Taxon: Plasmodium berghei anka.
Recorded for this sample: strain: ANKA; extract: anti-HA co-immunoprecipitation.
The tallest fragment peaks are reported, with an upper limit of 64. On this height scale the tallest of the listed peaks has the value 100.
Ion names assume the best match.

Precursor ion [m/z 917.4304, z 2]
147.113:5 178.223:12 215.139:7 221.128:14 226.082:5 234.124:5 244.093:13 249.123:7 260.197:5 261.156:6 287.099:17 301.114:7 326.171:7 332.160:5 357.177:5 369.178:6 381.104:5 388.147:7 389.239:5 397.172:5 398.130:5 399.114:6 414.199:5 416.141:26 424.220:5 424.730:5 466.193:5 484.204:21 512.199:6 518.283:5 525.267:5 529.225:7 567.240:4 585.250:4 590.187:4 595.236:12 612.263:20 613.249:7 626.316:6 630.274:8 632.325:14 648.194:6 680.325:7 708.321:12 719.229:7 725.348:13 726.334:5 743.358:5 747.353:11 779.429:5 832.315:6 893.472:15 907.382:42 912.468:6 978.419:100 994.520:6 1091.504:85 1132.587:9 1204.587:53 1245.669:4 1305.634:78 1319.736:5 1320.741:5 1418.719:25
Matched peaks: 147.113 is y1 +K | 260.197 is y2 +I | 389.239 is y3 +E | 518.283 is y4 +E | 632.325 is y5 +N | 747.353 is y6 +D | 907.382 is y7 +C[Carbamidomethyl] | 978.419 is y8 +A | 1091.504 is y9 +L | 1204.587 is y10 +L | 1305.634 is y11 +T | 1418.719 is y12 +L | 287.099 is b3 +DGN | 416.141 is b4 +E | 529.225 is b5 +L | 630.274 is b6 +T | 743.358 is b7 +L | 398.130 is b4-18 | 399.114 is b4-17 | 512.199 is b5-17 | 612.263 is b6-18 | 613.249 is b6-17 | 725.348 is b7-18 | 726.334 is b7-17 | 388.147 is a4 | 215.139 is internal LT | 226.082 is internal NE-18 | 244.093 is internal NE | 301.114 is internal GNE | 357.177 is internal NEL | 414.199 is internal GNEL
Plausible peptides: {"DGNELTLLAC[Carbamidomethyl]DNEEIK": "high, 99%"}
Molecular formula: C75H124N20O31S
Calculated mass: 1832.8462 Da
Precursor error: +0.0 ppm
Share of listed intensity explained: 72%
Bonds covered: 13 of 15
Measured neutral mass: 1832.846 Da
Residues whose order the peaks leave open: D1-N3